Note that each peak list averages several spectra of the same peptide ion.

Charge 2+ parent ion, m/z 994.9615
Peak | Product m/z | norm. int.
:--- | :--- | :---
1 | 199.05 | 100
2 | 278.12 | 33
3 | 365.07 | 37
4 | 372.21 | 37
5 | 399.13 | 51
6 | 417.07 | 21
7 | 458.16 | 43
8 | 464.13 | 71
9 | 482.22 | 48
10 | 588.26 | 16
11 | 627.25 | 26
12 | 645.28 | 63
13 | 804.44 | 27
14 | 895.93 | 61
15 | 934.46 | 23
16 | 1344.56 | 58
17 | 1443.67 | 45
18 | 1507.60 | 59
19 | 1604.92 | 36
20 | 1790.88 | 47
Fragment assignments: 199.05 = b2 | 278.12 = b3-H2O | 365.07 = b4-H2O | 464.13 = b5-H2O | 482.22 = b5 | 627.25 = b6-H2O | 645.28 = b6 | 804.44 = y8 | 895.93 = y16++ | 934.46 = y9-NH3 | 1344.56 = y12 | 1507.60 = y13 | 1790.88 = y16
Putative peptide: TPPSVYDYDM[+15.9949]DSGVSVLK
Posterior probability: 0.60

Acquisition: Source species: Zea mays. Spectra were acquired by HCD fragmentation. Fragment tolerance: 0.5 m/z.